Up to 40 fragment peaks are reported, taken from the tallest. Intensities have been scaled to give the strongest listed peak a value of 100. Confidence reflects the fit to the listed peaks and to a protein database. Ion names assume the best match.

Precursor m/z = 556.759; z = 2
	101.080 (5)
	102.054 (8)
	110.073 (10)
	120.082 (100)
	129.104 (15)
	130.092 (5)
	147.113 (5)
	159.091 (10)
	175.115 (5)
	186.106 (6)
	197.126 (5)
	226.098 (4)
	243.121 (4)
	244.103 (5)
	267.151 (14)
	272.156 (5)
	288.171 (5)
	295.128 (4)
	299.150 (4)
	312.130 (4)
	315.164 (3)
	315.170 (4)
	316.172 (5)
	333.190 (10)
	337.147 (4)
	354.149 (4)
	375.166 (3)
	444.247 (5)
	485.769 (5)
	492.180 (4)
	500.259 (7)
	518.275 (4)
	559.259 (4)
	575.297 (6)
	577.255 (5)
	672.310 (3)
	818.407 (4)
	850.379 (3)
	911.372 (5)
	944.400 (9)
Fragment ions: 102.05: immonium E | 120.08: immonium F | 147.11: y1 | 159.09: immonium W | 267.15: a2 | 333.19: y2 | 500.26: y4-H2O | 518.28: y4 | 575.30: y5
Best candidate: FFNEGGQWK
Certainty: 98%
Other contenders: none close
Modifications: none | Elemental formula: C53H69N13O14 | Calculated mass: 1111.5087 Da | Backbone bonds with an ion: 4 of 8 | Protein: Secreted protein (Cgl2105, Q8NNT2) | Taxon: Corynebacterium glutamicum | Neutral mass: 1111.503 Da

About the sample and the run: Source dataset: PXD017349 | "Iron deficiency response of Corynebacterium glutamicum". The sample analysed here came from Corynebacterium glutamicum ATCC 13032. Sample details: strain: ATCC 13032; genotype: wild type; material: cells; medium: glucose minimal medium; time: late exponential phase; treatment: regular iron; dose: 36 µM iron. The protein sample was treated with trypsin for digestion. Analysis was carried out on TripleTOF 6600.